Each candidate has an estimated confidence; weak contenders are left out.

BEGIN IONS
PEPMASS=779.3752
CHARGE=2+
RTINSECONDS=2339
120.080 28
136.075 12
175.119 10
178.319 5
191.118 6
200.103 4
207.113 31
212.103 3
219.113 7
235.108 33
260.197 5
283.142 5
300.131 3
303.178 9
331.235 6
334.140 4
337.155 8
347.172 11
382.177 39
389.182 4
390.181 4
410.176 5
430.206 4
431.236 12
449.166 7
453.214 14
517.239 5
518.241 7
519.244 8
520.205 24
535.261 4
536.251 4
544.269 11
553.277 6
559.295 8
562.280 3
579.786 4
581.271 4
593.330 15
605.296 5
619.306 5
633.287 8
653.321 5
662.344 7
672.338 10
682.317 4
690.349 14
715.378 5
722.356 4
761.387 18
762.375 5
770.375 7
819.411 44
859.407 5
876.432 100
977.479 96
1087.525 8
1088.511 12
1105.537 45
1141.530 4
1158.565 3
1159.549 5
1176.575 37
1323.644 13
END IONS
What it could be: {"AYFAQTGPYQQGAR": 0.99}
Monoisotopic mass: 1556.7372 Da | Error: -0.9 ppm | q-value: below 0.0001 | Neutral mass: 1556.736 Da
Identified fragments: 175.119 = y1; 303.178 = y3; 431.236 = y4; 559.295 = y5; 722.356 = y6; 819.411 = y7; 876.432 = y8; 977.479 = y9; 1105.537 = y10; 553.277 = y10^2; 1176.575 = y11; 1323.644 = y12; 235.108 = b2; 382.177 = b3; 453.214 = b4; 581.271 = b5; 682.317 = b6; 859.407 = y8-NH3; 430.206 = y8-NH3^2; 1087.525 = y10-H2O; 1088.511 = y10-NH3; 544.269 = y10-H2O^2; 1158.565 = y11-H2O; 1159.549 = y11-NH3; 579.786 = y11-H2O^2; 653.321 = y12-H2O^2; 207.113 = a2; 770.375 = prec-H2O^2; 191.118 = internal-FA-CO; 200.103 = internal-AQ; 219.113 = internal-FA; 347.172 = internal-FAQ; 389.182 = internal-PYQ; 517.239 = internal-PYQQ; 120.080 = immonium F; 136.075 = immonium Y

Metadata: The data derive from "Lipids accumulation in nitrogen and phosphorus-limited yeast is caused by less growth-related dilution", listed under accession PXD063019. The study's record names Yarrowia lipolytica and Rhodotorula toruloides. The sample: strain: IFO0880; material: cells; method: label-free data-dependent acquisition, Orbitrap Fusion Lumos. The protein sample was treated with trypsin for digestion. These are HCD spectra.